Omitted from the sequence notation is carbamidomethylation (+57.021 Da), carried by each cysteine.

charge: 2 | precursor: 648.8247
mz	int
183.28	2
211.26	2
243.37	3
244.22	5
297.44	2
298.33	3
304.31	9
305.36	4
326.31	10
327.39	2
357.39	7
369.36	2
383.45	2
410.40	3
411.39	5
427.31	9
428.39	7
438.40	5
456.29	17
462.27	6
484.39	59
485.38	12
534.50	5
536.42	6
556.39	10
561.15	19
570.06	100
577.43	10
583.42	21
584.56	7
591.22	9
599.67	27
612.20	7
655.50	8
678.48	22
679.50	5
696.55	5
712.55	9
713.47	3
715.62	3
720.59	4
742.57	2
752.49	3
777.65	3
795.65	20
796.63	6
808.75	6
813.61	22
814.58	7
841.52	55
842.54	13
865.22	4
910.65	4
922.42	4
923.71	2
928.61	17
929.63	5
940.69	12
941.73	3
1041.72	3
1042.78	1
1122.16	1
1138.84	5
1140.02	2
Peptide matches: unknown

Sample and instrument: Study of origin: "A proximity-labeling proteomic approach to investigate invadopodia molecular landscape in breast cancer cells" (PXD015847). Source species: Homo sapiens. The sample: strain: MDA-MB-231; material: cells; extract: avidin pulldown of biotinylated proteins. Protease for the digest: trypsin. The measurements were made on LTQ Orbitrap Velos. Expect fragment mass errors of up to 0.5 m/z.